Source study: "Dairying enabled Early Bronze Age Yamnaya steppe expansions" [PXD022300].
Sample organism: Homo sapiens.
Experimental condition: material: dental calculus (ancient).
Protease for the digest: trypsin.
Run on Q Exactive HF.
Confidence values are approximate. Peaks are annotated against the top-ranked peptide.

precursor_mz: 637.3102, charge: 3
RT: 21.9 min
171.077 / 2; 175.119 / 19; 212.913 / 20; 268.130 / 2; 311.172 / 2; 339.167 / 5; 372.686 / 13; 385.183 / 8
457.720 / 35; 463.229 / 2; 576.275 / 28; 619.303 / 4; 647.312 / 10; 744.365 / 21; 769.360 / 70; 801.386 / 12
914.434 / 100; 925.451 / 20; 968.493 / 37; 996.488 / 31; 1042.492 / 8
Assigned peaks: P(ox)G internal (171.077) | y1 (175.119) | P(ox)GP internal (268.130) | AP(ox)GP internal (339.167) | y8++ (372.686) | b9++ (385.183) | y10++ (457.720) | b11++ (463.229) | y6 (576.275) | y7 (647.312) | y8 (744.365) | b9 (769.360) | y9 (801.386) | y10 (914.434) | b11 (925.451) | a12 (968.493) | b12 (996.488) | y12 (1042.492)
Candidate: DGARGAP(ox)GAVGAP(ox)GPAGATGDR, very weak
Measured neutral mass: 1908.909 Da